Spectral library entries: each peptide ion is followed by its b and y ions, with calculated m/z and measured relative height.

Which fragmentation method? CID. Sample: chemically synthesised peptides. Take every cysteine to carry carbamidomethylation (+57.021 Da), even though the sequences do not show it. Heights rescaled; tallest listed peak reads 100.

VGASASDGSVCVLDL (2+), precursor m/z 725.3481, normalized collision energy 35
- 247.13|14 <y2+>
- 315.17|1 <b4+>
- 360.21|8 <y3+>
- 386.20|3 <b5+>
- 459.28|4 <y4+>
- 473.24|5 <b6+>
- 588.26|6 <b7+>
- 619.31|67 <y5+>
- 645.28|7 <b8+>
- 718.38|2 <y6+>
- 732.32|2 <b9+>
- 805.41|3 <y7+>
- 831.38|100 <b10+>
- 862.43|5 <y8+>
- 977.46|7 <y9+>
- 991.41|15 <b11+>
- 1064.49|4 <y10+>
- 1090.48|35 <b12+>
- 1135.53|1 <y11+>
- 1203.57|51 <b13+>
- 1222.56|3 <y12+>
- 1318.59|12 <b14+>

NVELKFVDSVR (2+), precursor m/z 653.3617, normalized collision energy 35
- 214.12|16 <b2+>
- 274.19|1 <y2+>
- 288.16|1 <y5++>
- 343.16|36 <b3+>
- 361.22|52 <y3+>
- 425.74|5 <y7++>
- 456.25|16 <b4+>
- 473.26|1 <b8++>
- 476.25|17 <y4+>
- 482.28|10 <y8++>
- 546.81|22 <y9++>
- 566.31|1 <b10++>
- 575.31|28 <y5+>
- 584.34|4 <b5+>
- 596.34|13 <y10++>
- 722.38|100 <y6+>
- 731.41|10 <b6+>
- 830.48|7 <b7+>
- 850.48|55 <y7+>
- 945.50|37 <b8+>
- 963.56|40 <y8+>
- 1032.54|1 <b9+>
- 1092.60|28 <y9+>
- 1131.60|3 <b10+>
- 1191.67|1 <y10+>

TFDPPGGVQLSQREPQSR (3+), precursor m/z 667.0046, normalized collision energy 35
- 244.13|1 <y4++>
- 249.12|8 <b2+>
- 364.15|9 <b3+>
- 390.21|1 <y3+>
- 450.74|1 <y7++>
- 461.20|1 <b4+>
- 487.26|1 <y4+>
- 494.25|1 <y8++>
- 558.26|1 <b5+>
- 615.28|1 <b6+>
- 616.30|1 <y5+>
- 692.87|1 <y12++>
- 721.38|1 <y13++>
- 756.88|1 <b14++>
- 769.91|9 <y14++>
- 771.37|3 <b8+>
- 772.41|1 <y6+>
- 805.40|1 <b15++>
- 818.43|60 <y15++>
- 875.95|100 <y16++>
- 900.46|1 <y7+>
- 949.48|1 <y17++>
- 1012.51|1 <b10+>
- 1099.54|1 <b11+>
- 1100.58|1 <y9+>

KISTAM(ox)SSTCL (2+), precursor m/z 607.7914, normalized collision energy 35
- 242.19|10 <b2+>
- 251.16|1 <b5++>
- 292.13|55 <y2+>
- 329.22|10 <b3+>
- 368.19|2 <b7++>
- 393.18|21 <y3+>
- 411.70|1 <b8++>
- 430.27|22 <b4+>
- 462.23|11 <b9++>
- 480.21|15 <y4+>
- 501.30|34 <b5+>
- 542.24|93 <b10++>
- 567.24|56 <y5+>
- 648.34|40 <b6+>
- 714.28|34 <y6+>
- 735.37|29 <b7+>
- 785.32|29 <y7+>
- 822.40|41 <b8+>
- 886.36|23 <y8+>
- 923.45|100 <b9+>
- 973.40|37 <y9+>
- 1083.48|13 <b10+>
- 1086.48|1 <y10+>

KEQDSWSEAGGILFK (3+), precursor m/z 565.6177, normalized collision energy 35
- 251.12|1 <b4++>
- 258.14|1 <b2+>
- 260.68|1 <y4++>
- 289.19|1 <y5++>
- 294.18|12 <y2+>
- 317.70|1 <y6++>
- 353.22|10 <y7++>
- 386.20|4 <b3+>
- 387.67|8 <b6++>
- 407.27|9 <y3+>
- 417.74|6 <y8++>
- 431.19|7 <b7++>
- 461.26|16 <y9++>
- 495.71|30 <b8++>
- 501.23|5 <b4+>
- 520.35|14 <y4+>
- 531.23|100 <b9++>
- 554.30|16 <y10++>
- 559.74|4 <b10++>
- 577.37|27 <y5+>
- 588.25|8 <b11++>
- 588.26|8 <b5+>
- 597.81|1 <y11++>
- 634.39|93 <y6+>
- 644.79|7 <b12++>
- 655.32|3 <y12++>
- 701.34|26 <b13++>
- 705.43|38 <y7+>
- 719.35|3 <y13++>
- 774.87|52 <b14++>
- 783.88|1 <y14++>
- 834.47|10 <y8+>
- 861.37|8 <b7+>
- 921.50|8 <y9+>
- 990.42|9 <b8+>
- 1061.45|1 <b9+>
- 1118.47|1 <b10+>
- 1175.50|1 <b11+>
- 1288.58|1 <b12+>

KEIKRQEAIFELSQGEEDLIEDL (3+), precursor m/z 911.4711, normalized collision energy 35
- 258.14|1 <b2+>
- 371.23|1 <b3+>
- 376.17|3 <y3+>
- 392.25|1 <b6++>
- 456.77|3 <b7++>
- 489.26|2 <y4+>
- 492.29|2 <b8++>
- 499.32|1 <b4+>
- 548.83|10 <b9++>
- 602.34|2 <y5+>
- 622.36|11 <b10++>
- 655.42|1 <b5+>
- 686.88|18 <b11++>
- 717.37|1 <y6+>
- 743.42|34 <b12++>
- 783.48|2 <b6+>
- 786.94|27 <b13++>
- 846.41|21 <y7+>
- 850.97|23 <b14++>
- 879.48|5 <b15++>
- 944.00|11 <b16++>
- 975.45|1 <y8+>
- 983.56|1 <b8+>
- 1008.52|12 <b17++>
- 1032.47|3 <y9+>
- 1066.04|26 <b18++>
- 1096.65|2 <b9+>
- 1117.54|6 <y19++>
- 1122.58|54 <b19++>
- 1160.53|3 <y10+>
- 1179.12|100 <b20++>
- 1238.13|5 <y21++>
- 1243.64|39 <b21++>
- 1243.72|39 <b10+>
- 1247.56|7 <y11+>
- 1301.16|13 <b22++>
- 1360.65|2 <y12+>
- 1372.76|1 <b11+>
- 1485.84|1 <b12+>
- 1489.69|2 <y13+>
- 1636.76|2 <y14+>
- 1749.84|1 <y15+>
- 1887.00|1 <b16+>

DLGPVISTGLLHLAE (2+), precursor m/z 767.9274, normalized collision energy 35
- 219.10|1 <y2+>
- 229.12|1 <b2+>
- 286.14|1 <b3+>
- 332.18|3 <y3+>
- 383.19|1 <b4+>
- 427.24|1 <y8++>
- 469.24|12 <y4+>
- 482.26|14 <b5+>
- 527.30|1 <y10++>
- 582.32|10 <y5+>
- 595.34|39 <b6+>
- 602.34|5 <b12++>
- 625.36|50 <y12++>
- 653.87|72 <y13++>
- 658.88|9 <b13++>
- 682.38|8 <b7+>
- 694.40|37 <b14++>
- 695.41|40 <y6+>
- 710.41|6 <y14++>
- 752.43|18 <y7+>
- 783.42|4 <b8+>
- 840.45|4 <b9+>
- 853.48|20 <y8+>
- 940.51|100 <y9+>
- 953.53|6 <b10+>
- 1053.59|37 <y10+>
- 1066.61|8 <b11+>
- 1152.66|3 <y11+>
- 1203.67|9 <b12+>
- 1249.72|6 <y12+>
- 1306.74|7 <y13+>
- 1316.76|6 <b13+>
- 1387.79|2 <b14+>
- 1419.82|1 <y14+>

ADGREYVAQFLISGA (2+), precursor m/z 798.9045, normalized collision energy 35
- 234.11|3 <y3+>
- 244.09|1 <b3+>
- 347.19|12 <y4+>
- 396.19|1 <b7++>
- 400.19|2 <b4+>
- 431.71|1 <b8++>
- 460.28|11 <y5+>
- 495.74|5 <b9++>
- 529.24|4 <b5+>
- 569.27|28 <b10++>
- 607.34|16 <y6+>
- 625.81|100 <b11++>
- 677.36|3 <y12++>
- 682.35|53 <b12++>
- 692.30|14 <b6+>
- 705.87|9 <y13++>
- 725.87|57 <b13++>
- 735.40|13 <y7+>
- 754.38|43 <b14++>
- 763.39|14 <y14++>
- 791.37|15 <b7+>
- 806.44|3 <y8+>
- 862.41|21 <b8+>
- 905.51|4 <y9+>
- 990.46|38 <b9+>
- 1068.57|3 <y10+>
- 1137.53|24 <b10+>
- 1197.61|1 <y11+>
- 1250.62|40 <b11+>
- 1353.72|1 <y12+>
- 1363.70|19 <b12+>
- 1410.74|1 <y13+>
- 1507.75|1 <b14+>

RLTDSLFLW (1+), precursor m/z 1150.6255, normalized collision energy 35
- 371.24|3 <b3+>
- 465.25|1 <y3+>
- 486.27|100 <b4+>
- 573.30|5 <b5+>
- 578.33|1 <y4+>
- 665.37|1 <y5+>
- 686.38|4 <b6+>
- 780.39|1 <y6+>
- 833.45|19 <b7+>
- 881.44|1 <y7+>
- 946.54|38 <b8+>
- 994.52|1 <y8+>

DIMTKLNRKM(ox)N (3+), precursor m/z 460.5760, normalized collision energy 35
- 133.06|1 <y1+>
- 229.12|11 <b2+>
- 280.10|1 <y2+>
- 295.15|1 <b5++>
- 339.67|1 <y5++>
- 360.16|1 <b3+>
- 396.21|3 <y6++>
- 408.19|1 <y3+>
- 408.72|1 <b7++>
- 460.26|1 <y7++>
- 486.77|1 <b8++>
- 510.78|21 <y8++>
- 550.82|3 <b9++>
- 564.29|1 <y4+>
- 576.30|100 <y9++>
- 589.30|1 <b5+>
- 678.34|1 <y5+>
- 702.39|1 <b6+>
- 791.42|1 <y6+>
- 816.43|1 <b7+>
- 919.51|1 <y7+>
- 972.53|1 <b8+>
- 1020.56|1 <y8+>